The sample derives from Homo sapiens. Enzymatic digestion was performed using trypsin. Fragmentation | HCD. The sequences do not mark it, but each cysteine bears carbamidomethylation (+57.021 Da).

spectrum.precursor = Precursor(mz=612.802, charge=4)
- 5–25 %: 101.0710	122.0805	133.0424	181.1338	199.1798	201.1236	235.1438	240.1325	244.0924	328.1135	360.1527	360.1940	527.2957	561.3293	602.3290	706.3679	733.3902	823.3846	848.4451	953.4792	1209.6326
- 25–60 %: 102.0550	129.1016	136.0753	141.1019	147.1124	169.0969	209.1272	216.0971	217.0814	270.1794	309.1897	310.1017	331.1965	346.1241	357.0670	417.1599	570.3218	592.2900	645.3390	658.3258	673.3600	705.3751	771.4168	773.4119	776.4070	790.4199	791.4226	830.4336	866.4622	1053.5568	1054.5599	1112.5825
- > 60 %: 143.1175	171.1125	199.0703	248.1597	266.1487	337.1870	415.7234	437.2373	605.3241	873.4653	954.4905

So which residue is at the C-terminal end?
Lysine, symbol K.

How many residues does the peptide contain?
It has 25 residues.

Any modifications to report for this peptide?
Yes, as follows: acetylation on the N-terminus.

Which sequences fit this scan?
{"[+42.0106]-SSEAETQQPPAAPPAAPALSAADTK": "very high"}

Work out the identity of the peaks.
101.0710 (immonium Q); 102.0550 (a1); 129.1016 (y1-H2O); 147.1124 (y1); 199.0703 (b2-H2O); 217.0814 (b2); 240.1325 (int(PAA)); 248.1597 (y2); 266.1487 (int(PPA)); 328.1135 (b3-H2O); 337.1870 (int(PPAA)); 346.1241 (b3); 417.1599 (b4); 437.2373 (y9++); 592.2900 (y6); 605.3241 (y13++); 705.3751 (y7); 773.4119 (y17++); 776.4070 (y8); 873.4653 (y9); 1112.5825 (y12); 1209.6326 (y13)

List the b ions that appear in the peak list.
b2, b3 and b4.

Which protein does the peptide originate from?
Y-box-binding protein 1 (YBX1, P67809), residues 2 to 26.

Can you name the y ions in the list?
y1, y2, y6, y7, y8, y9, y12, y13 and y17.